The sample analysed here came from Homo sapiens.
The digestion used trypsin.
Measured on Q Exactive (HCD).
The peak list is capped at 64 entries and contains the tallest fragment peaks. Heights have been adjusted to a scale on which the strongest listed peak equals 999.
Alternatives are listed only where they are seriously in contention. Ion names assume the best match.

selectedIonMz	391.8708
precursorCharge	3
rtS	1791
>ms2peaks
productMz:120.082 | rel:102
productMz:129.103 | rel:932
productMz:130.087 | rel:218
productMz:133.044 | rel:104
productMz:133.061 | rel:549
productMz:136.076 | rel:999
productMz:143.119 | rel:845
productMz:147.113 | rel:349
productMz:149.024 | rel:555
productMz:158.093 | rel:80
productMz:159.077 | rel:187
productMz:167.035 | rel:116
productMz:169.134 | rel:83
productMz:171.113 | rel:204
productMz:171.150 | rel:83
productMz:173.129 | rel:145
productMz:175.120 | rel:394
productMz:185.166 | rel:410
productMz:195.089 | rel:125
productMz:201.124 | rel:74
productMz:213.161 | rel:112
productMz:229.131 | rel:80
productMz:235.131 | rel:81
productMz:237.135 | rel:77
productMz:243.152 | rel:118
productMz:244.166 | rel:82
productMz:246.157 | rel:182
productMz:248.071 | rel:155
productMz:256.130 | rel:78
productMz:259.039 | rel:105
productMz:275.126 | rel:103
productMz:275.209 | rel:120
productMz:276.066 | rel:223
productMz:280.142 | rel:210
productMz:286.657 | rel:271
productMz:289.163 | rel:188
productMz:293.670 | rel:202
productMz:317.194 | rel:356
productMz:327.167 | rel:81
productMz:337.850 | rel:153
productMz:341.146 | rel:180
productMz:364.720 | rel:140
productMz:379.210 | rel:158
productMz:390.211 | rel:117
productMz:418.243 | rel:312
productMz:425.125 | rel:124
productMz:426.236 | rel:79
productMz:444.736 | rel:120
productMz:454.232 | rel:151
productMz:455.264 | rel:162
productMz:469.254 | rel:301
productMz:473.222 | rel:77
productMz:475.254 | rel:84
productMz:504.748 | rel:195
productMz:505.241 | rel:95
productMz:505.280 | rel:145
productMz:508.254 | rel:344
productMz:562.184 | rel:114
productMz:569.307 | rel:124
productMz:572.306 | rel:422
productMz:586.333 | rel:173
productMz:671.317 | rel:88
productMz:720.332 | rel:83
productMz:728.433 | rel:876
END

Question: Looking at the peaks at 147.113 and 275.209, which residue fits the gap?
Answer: The match is lysine (K): gap 128.096, residue mass 128.095.

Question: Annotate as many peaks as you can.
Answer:
ion	m/z
y1 +K	147.11
y2 +K	275.21
y6	728.43
y6(2+)	364.72
y7(2+) +C[Carbamidomethyl]	444.74
b2 +AV	171.11
y1-18	129.10
y1-17	130.09
b9-18(2+)	505.24
a2	143.12
internal-PEN	341.15
internal-PENI	454.23
imm(C(cam))	133.04

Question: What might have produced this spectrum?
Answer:
- AVDC[Carbamidomethyl]PENIKK (confidence 0.99)